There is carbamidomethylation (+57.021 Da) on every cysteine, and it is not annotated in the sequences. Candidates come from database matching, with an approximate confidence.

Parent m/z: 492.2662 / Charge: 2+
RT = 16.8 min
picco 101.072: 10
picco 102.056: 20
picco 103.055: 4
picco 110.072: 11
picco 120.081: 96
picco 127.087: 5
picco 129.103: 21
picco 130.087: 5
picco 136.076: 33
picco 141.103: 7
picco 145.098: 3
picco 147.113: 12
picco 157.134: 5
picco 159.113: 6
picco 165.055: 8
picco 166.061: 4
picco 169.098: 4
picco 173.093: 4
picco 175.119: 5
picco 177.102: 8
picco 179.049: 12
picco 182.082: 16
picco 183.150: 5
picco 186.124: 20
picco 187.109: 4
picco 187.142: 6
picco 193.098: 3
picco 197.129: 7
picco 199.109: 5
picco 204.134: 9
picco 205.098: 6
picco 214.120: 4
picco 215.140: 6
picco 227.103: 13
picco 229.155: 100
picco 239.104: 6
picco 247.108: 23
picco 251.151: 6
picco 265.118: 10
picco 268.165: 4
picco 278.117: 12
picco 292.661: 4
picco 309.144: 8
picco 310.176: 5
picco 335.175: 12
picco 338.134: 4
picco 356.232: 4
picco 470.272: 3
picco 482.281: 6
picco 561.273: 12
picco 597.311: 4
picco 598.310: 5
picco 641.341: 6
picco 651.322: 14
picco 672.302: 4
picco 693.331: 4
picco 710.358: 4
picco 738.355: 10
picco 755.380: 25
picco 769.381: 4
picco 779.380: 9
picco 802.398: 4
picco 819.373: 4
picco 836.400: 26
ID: KAGVNNGNPL - 99%
Calculated monoisotopic mass: 982.5196 Da
Mass error: -1.8 ppm
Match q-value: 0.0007
Protein: Streptavidin (P22629)
Residues: 169-178
Observed mass: 982.518 Da
Specificity: one end was not made by the enzyme
Order not fixed by the main ion series: K1-V4, P9-L10
What each peak is: 229.155 = y2; 292.661 = b6 2+; 356.232 = b4; 470.272 = b5; 641.341 = b7; 738.355 = b8-NH3; 755.380 = b8

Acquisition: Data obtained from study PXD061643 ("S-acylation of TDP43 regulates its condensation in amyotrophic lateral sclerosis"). Organism of origin: Homo sapiens. The sample: strain: SH-SY5Y; material: cells; genotype: TurboID-TDP43 wild type; extract: streptavidin pull-down. Proteins were digested with trypsin. Instrument used: Q Exactive. Fragmentation used: HCD.